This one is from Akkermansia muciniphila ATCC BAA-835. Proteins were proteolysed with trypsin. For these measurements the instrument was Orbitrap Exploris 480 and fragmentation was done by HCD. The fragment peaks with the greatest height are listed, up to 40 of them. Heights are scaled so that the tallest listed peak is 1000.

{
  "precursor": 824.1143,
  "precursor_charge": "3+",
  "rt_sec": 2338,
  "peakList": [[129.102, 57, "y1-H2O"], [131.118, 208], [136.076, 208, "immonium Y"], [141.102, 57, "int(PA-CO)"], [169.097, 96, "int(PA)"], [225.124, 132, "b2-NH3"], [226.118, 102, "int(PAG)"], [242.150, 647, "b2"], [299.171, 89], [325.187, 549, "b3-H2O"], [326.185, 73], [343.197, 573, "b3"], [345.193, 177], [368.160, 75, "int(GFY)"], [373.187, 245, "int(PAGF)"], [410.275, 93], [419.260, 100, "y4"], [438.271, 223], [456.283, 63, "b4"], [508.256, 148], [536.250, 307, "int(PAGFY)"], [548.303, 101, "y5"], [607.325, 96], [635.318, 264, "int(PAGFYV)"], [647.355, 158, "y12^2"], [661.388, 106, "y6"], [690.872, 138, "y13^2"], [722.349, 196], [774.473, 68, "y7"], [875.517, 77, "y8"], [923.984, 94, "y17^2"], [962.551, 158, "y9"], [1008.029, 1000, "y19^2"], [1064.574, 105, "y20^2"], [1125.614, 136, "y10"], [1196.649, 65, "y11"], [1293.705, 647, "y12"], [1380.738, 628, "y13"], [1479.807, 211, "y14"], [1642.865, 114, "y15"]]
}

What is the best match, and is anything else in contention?
- LQTLPAGFYVSPAYSTLLEGSKK, 0.99

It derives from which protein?
Prepilin-type N-terminal cleavage/methylation domain-containing protein (Amuc_1523, B2ULF7), residues 127 to 149.